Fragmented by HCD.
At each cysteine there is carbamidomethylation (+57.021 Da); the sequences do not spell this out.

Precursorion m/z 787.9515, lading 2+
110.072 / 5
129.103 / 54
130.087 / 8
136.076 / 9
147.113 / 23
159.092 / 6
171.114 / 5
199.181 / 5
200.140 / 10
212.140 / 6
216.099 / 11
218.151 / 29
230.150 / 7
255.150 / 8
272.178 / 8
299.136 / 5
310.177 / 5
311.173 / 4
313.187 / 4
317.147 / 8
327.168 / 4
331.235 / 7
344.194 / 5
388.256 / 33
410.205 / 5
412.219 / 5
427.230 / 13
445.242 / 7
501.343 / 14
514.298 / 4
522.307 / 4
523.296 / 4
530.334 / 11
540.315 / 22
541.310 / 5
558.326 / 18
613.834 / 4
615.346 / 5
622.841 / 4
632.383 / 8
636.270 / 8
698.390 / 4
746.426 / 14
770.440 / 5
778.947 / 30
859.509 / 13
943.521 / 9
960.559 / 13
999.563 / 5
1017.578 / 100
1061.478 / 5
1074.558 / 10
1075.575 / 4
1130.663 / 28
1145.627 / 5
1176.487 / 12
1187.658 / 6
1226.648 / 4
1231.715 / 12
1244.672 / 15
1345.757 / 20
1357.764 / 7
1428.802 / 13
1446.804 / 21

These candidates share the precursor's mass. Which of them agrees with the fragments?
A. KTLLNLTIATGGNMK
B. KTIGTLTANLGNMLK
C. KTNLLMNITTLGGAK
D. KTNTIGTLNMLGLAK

Select D (KTNTIGTLNMLGLAK). Matched ions (b and y): 5 for A, 5 for B, 9 for C and 26 for D.

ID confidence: very strong, 99%
Labelled peaks: 129.103 [y1-H2O], 130.087 [y1-NH3], 147.113 [y1], 171.114 [int IG], 200.140 [y2-H2O], 212.140 [b2-H2O], 216.099 [int TN], 218.151 [y2], 230.150 [b2], 299.136 [int TNT-H2O], 317.147 [int TNT], 327.168 [b3-NH3], 331.235 [y3], 344.194 [b3], 388.256 [y4], 427.230 [b4-H2O], 445.242 [b4], 501.343 [y5], 530.334 [a5], 540.315 [b5-H2O], 558.326 [b5], 613.834 [b12-H2O++], 615.346 [b6], 622.841 [b12++], 632.383 [y6], 698.390 [b7-H2O], 746.426 [y7], 778.947 [parent-H2O++], 859.509 [y8], 943.521 [b9], 960.559 [y9], 999.563 [y10-H2O], 1017.578 [y10], 1074.558 [b10], 1130.663 [y11], 1187.658 [b11], 1231.715 [y12], 1244.672 [b12], 1345.757 [y13], 1357.764 [b13], 1428.802 [b14], 1446.804 [y14]